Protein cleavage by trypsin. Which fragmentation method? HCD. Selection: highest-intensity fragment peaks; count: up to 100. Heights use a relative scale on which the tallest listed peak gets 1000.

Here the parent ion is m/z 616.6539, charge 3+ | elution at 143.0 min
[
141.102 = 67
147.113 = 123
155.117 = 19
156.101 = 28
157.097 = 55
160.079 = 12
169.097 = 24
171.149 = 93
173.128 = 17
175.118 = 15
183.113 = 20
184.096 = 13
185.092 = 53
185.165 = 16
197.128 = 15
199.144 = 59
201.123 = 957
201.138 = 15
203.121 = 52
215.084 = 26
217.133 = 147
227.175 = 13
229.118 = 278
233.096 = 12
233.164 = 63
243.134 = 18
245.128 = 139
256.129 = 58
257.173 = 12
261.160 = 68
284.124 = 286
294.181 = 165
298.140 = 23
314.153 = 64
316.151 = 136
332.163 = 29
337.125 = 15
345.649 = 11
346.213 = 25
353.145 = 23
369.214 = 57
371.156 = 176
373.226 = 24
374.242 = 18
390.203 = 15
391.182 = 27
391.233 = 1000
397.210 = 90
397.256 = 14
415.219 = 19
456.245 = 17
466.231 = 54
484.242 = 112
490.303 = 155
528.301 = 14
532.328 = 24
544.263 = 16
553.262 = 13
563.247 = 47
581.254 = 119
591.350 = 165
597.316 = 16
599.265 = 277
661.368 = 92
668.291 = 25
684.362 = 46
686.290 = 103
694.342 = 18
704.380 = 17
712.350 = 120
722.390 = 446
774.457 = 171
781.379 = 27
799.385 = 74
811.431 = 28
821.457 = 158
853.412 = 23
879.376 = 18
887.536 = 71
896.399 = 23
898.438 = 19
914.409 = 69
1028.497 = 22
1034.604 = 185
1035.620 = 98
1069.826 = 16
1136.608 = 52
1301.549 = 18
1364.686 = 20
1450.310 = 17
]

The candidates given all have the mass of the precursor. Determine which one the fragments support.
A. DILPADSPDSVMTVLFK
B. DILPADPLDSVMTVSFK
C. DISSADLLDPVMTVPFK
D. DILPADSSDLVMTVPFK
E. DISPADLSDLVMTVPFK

Answer: E (DISPADLSDLVMTVPFK). Matched b and y ion counts: 5 for A, 4 for B, 9 for C, 12 for D and 15 for E.

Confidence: very strong, 99%
Ions assigned:
int. PA-CO 141.102
y1 147.113
int. SP-CO 157.097
int. PA 169.097
int. SP 185.092
int. VP 197.128
a2 201.123
int. MT-H2O 215.084
int. PF-CO 217.133
b2 229.118
int. MT 233.096
int. PF 245.128
int. SPA 256.129
int. PAD 284.124
y2 294.181
b3-H2O 298.140
int. VMT-H2O 314.153
b3 316.151
int. VMT 332.163
int. ISPA 369.214
int. SPAD 371.156
y3-H2O 373.226
y3 391.233
int. PADL 397.210
int. SDLV 415.219
a5 456.245
b5-H2O 466.231
b5 484.242
y4 490.303
b6-H2O 581.254
y5 591.350
b6 599.265
b7-H2O 694.342
y6-H2O 704.380
b7 712.350
y6 722.390
b8-H2O 781.379
b8 799.385
y7 821.457
b9-H2O 896.399
b9 914.409
y10 1136.608
Likely interfering peptide: VVFLLEMLLR, 2+, precursor 616.88. Ions: y1 175.118, b2 199.144, b3 346.213, y4 532.328, y5 661.368, y6 774.457, y7 887.536, y8 1034.604